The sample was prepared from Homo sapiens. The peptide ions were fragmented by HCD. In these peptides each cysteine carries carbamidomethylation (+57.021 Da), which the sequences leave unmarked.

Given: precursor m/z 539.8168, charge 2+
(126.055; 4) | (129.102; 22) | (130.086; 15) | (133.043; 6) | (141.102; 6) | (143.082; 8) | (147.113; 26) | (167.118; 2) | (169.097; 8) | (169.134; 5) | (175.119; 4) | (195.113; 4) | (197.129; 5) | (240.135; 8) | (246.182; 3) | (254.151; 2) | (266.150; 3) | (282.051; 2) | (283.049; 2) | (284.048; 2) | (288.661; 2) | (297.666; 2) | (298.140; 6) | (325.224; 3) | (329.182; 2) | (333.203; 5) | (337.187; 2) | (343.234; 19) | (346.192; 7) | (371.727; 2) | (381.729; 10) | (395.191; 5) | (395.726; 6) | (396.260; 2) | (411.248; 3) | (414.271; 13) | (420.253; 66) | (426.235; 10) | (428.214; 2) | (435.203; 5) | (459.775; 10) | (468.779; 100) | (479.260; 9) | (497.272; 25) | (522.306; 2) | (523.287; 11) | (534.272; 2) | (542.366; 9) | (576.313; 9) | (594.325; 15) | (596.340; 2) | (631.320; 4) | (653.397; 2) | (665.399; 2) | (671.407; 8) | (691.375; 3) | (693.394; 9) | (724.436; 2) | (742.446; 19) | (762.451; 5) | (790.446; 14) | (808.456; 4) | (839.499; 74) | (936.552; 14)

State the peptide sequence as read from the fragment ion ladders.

The precursor m/z of 539.8168 at charge 2+ translates to a neutral mass of 1077.619 Da.

Reading the y ions from the C-terminus, with water plus a proton (19.018) as the start:
y1 147.113: +128.095 = K
y2 246.182: +99.069 = V
y3 343.234: +97.052 = P
y4 414.271: +71.037 = A
y5 542.366: +128.095 = K
y6 671.407: +129.041 = E
y7 742.446: +71.039 = A
y8 839.499: +97.053 = P
y9 936.552: +97.053 = P
MH+ exceeds the last y ion by 142.07, corresponding to a mass that would fit A + A

Starting from a proton (1.007), the b series reads from the N-terminus:
b2 143.082: +142.075 = a mass that would fit A + A
b3 240.135: +97.053 = P
b4 337.187: +97.052 = P

Together the steps give {142.075}PPAEKAPVK, with each open stretch written as its mass.

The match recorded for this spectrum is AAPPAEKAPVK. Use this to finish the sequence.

142.075: AA, 142.074 by calculation
The peptide's calculated mass is 1077.618 Da.

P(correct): 0.99
Peak identities:
  468.779 y9++
  839.499 y8+
  420.253 y8++
  147.113 y1+
  497.272 internal PAEKA
  129.102 y1-H2O+
  742.446 y7+
  343.234 y3+
  130.086 y1-NH3+
  594.325 internal PPAEKA
  936.552 y9+
  414.271 y4+
  523.287 internal PPAEK
  426.235 internal PAEK
  459.775 y9-H2O++
  542.366 y5+
  143.082 b2+
  240.135 b3+
  671.407 y6+
  169.097 internal AP
  298.140 internal PAE
  141.102 internal AP-CO
  169.134 internal PV-CO
  197.129 internal PV
  395.191 internal PPAE
  195.113 internal PP
  411.248 y8-H2O++
  325.224 y3-H2O+
  266.150 internal APP
  246.182 y2+
  329.182 internal AEK
  371.727 y7++
  724.436 y7-H2O+
  167.118 internal PP-CO
  653.397 y6-H2O+
  337.187 b4+
  396.260 y4-H2O+